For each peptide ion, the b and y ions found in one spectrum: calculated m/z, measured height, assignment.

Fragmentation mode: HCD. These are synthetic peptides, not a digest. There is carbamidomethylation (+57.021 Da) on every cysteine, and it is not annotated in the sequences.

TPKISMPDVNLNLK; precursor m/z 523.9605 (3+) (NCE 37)
147.113 = 32 y1
199.108 = 15 b2
260.197 = 30 y2
264.163 = 6 b5(2+)
327.203 = 36 b3
329.683 = 2 b6(2+)
374.240 = 56 y3
435.723 = 2 b8(2+)
440.287 = 31 b4
456.761 = 39 y8(2+)
487.324 = 47 y4
527.319 = 62 b5
601.367 = 89 y5
622.339 = 4 y11(2+)
658.359 = 100 b6
700.435 = 66 y6
815.462 = 72 y7
870.439 = 28 b8
912.515 = 55 y8
969.507 = 1 b9
1083.550 = 1 b10
1130.587 = 2 y10

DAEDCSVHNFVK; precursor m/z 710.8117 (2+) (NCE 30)
147.113 = 73 y1
187.071 = 100 b2
246.181 = 34 y2
316.114 = 40 b3
393.250 = 23 y3
415.730 = 1 y7(2+)
431.141 = 34 b4
495.745 = 43 y8(2+)
507.293 = 66 y4
514.691 = 5 b9(2+)
553.258 = 57 y9(2+)
588.225 = 9 b10(2+)
591.172 = 7 b5
617.780 = 73 y10(2+)
644.352 = 90 y5
653.298 = 47 y11(2+)
678.204 = 7 b6
743.420 = 35 y6
777.272 = 5 b7
830.452 = 71 y7
914.331 = 22 b8
990.483 = 65 y8
1028.374 = 28 b9
1105.510 = 93 y9
1175.442 = 45 b10
1234.552 = 28 y10
1274.511 = 35 b11

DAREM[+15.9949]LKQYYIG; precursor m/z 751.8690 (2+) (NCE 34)
187.071 = 8 b2
189.123 = 38 y2
343.172 = 24 b3
352.187 = 13 y3
430.718 = 15 b7(2+)
472.215 = 20 b4
494.748 = 74 b8(2+)
576.279 = 80 b9(2+)
619.250 = 36 b5
657.811 = 32 b10(2+)
694.356 = 8 y11(2+)
714.353 = 14 b11(2+)
732.334 = 100 b6
860.429 = 73 b7
988.488 = 36 b8
1151.551 = 14 b9
1314.615 = 6 b10

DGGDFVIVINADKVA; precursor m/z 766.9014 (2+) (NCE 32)
173.056 = 12 b2
189.123 = 11 y2
230.077 = 34 b3
317.218 = 26 y3
345.104 = 100 b4
492.173 = 77 b5
503.282 = 8 y5
591.241 = 65 b6
617.325 = 31 y6
704.325 = 33 b7
730.409 = 39 y7
803.393 = 13 b8
829.478 = 46 y8
942.562 = 67 y9
1041.630 = 30 y10
1188.699 = 11 y11

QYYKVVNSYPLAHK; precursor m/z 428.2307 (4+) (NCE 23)
147.113 = 10 y1
178.108 = 2 y3(2+)
189.120 = 1 y5(3+)
283.176 = 52 y5(2+)
284.172 = 11 y2
292.129 = 3 b2
310.500 = 1 y8(3+)
343.522 = 3 y9(3+)
355.209 = 43 y3
364.708 = 4 y6(2+)
376.545 = 3 y10(3+)
391.216 = 1 b6(2+)
408.224 = 12 y7(2+)
419.243 = 21 y11(3+)
465.246 = 49 y8(2+)
468.293 = 20 y4
473.598 = 24 y12(3+)
491.753 = 10 b8(2+)
514.780 = 9 y9(2+)
521.937 = 4 b13(3+)
527.952 = 6 y13(3+)
565.346 = 100 y5
573.285 = 9 b9(2+)
628.362 = 2 y11(2+)
682.356 = 1 b5
728.409 = 5 y6
815.441 = 4 y7
929.484 = 1 y8
982.499 = 1 b8

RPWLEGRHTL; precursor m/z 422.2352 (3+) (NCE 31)
132.102 = 38 y1
233.150 = 20 y2
254.161 = 54 b2
292.169 = 17 y5(2+)
440.240 = 100 b3
448.248 = 53 b7(2+)
516.778 = 32 b8(2+)
553.325 = 34 b4
567.302 = 14 b9(2+)
583.331 = 39 y5
682.367 = 18 b5
712.374 = 79 y6
825.458 = 18 y7

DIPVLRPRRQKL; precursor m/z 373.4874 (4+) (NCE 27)
132.102 = 3 y1
229.118 = 2 b2
260.197 = 1 y2
388.255 = 1 y3
389.260 = 2 y9(3+)
421.610 = 100 y10(3+)
459.305 = 1 y11(3+)
533.851 = 1 y8(2+)
583.386 = 1 y9(2+)

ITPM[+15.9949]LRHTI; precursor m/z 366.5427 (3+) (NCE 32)
132.102 = 50 y1
215.139 = 47 b2
233.150 = 55 y2
370.208 = 22 y3
433.239 = 39 b7(2+)
442.245 = 100 y7(2+)
483.763 = 14 b8(2+)
492.768 = 12 y8(2+)
526.310 = 39 y4
639.394 = 85 y5
786.429 = 44 y6

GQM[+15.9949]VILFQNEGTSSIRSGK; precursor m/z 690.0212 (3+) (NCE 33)
147.113 = 13 y1
186.087 = 79 b2
204.134 = 7 y2
291.166 = 12 y3
333.123 = 79 b3
367.711 = 3 y7(2+)
418.235 = 3 y8(2+)
432.191 = 33 b4
446.746 = 8 y9(2+)
447.267 = 26 y4
511.267 = 2 y10(2+)
545.275 = 15 b5
560.352 = 13 y5
568.289 = 13 y11(2+)
632.318 = 27 y12(2+)
647.383 = 28 y6
658.359 = 15 b6
705.852 = 71 y13(2+)
734.416 = 51 y7
762.394 = 66 y14(2+)
818.936 = 66 y15(2+)
835.463 = 26 y8
868.471 = 22 y16(2+)
892.485 = 100 y9
941.988 = 13 y17(2+)
1021.527 = 35 y10
1135.570 = 61 y11
1263.629 = 26 y12
1410.697 = 18 y13
1523.781 = 11 y14

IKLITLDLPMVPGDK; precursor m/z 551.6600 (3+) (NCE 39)
147.113 = 19 y1
242.186 = 8 b2
258.145 = 2 y5(2+)
262.140 = 7 y2
319.161 = 10 y3
355.270 = 9 b3
372.191 = 18 y7(2+)
416.214 = 100 y4
468.354 = 4 b4
515.282 = 16 y5
569.402 = 5 b5
646.323 = 11 y6
743.376 = 21 y7
797.513 = 12 b7
910.597 = 2 b8

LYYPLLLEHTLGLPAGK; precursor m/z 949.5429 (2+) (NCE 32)
147.113 = 8 y1
204.134 = 23 y2
275.171 = 5 y3
277.155 = 100 b2
372.224 = 89 y4
440.218 = 8 b3
537.271 = 7 b4
542.330 = 14 y6
729.938 = 67 y14(2+)
756.461 = 14 y8
811.469 = 20 y15(2+)
893.520 = 17 y9
1022.563 = 30 y10
1135.647 = 29 y11
1248.731 = 17 y12
1413.778 = 8 b12
1458.868 = 43 y14
1526.862 = 8 b13

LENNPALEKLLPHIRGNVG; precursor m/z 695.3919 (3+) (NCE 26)
175.108 = 2 y2
243.134 = 35 b2
357.177 = 11 b3
376.712 = 2 y7(2+)
425.238 = 40 y8(2+)
471.220 = 14 b4
481.780 = 8 y9(2+)
502.273 = 4 y5
538.322 = 3 y10(2+)
561.811 = 10 b10(2+)
568.273 = 2 b5
602.370 = 6 y11(2+)
615.357 = 8 y6
618.353 = 4 b11(2+)
639.310 = 4 b6
666.880 = 10 b12(2+)
666.891 = 10 y12(2+)
723.433 = 9 y13(2+)
752.416 = 7 y7
758.952 = 11 y14(2+)
807.478 = 100 y15(2+)
849.469 = 77 y8
864.499 = 20 y16(2+)
881.436 = 2 b8
921.521 = 54 y17(2+)
962.553 = 12 y9
986.042 = 14 y18(2+)
1009.531 = 3 b9
1075.637 = 9 y10
1122.615 = 6 b10
1203.732 = 3 y11
1235.699 = 6 b11

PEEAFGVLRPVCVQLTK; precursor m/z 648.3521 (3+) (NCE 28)
147.113 = 7 y1
227.103 = 40 b2
248.160 = 10 y2
356.145 = 23 b3
361.245 = 4 y3
427.182 = 17 b4
472.765 = 1 y8(2+)
489.303 = 1 y4
500.267 = 7 b9(2+)
550.816 = 3 y9(2+)
574.251 = 6 b5
607.358 = 6 y10(2+)
631.272 = 1 b6
656.892 = 3 y11(2+)
678.342 = 4 b12(2+)
685.403 = 37 y12(2+)
727.877 = 2 b13(2+)
730.341 = 2 b7
748.402 = 2 y6
758.937 = 35 y13(2+)
791.906 = 6 b14(2+)
794.456 = 34 y14(2+)
848.448 = 2 b15(2+)
858.977 = 100 y15(2+)
898.972 = 2 b16(2+)
923.498 = 56 y16(2+)
944.523 = 5 y8

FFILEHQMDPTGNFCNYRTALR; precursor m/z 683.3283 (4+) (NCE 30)
175.119 = 10 y1
295.144 = 44 b2
408.228 = 6 b3
447.251 = 1 y7(2+)
458.240 = 1 b7(2+)
523.925 = 19 y13(3+)
527.267 = 4 y8(2+)
581.273 = 1 b9(2+)
600.801 = 5 y9(2+)
657.822 = 6 y10(2+)
686.333 = 29 y11(2+)
694.320 = 27 y17(3+)
736.857 = 21 y12(2+)
775.028 = 24 y19(3+)
785.383 = 100 y13(2+)
787.414 = 2 b6
812.723 = 54 y20(3+)
842.897 = 17 y14(2+)
861.746 = 13 y21(3+)
908.417 = 16 y15(2+)
915.472 = 3 b7
972.446 = 14 y16(2+)
1040.976 = 4 y17(2+)
1105.497 = 3 y18(2+)
1161.540 = 7 b9
1162.039 = 2 y19(2+)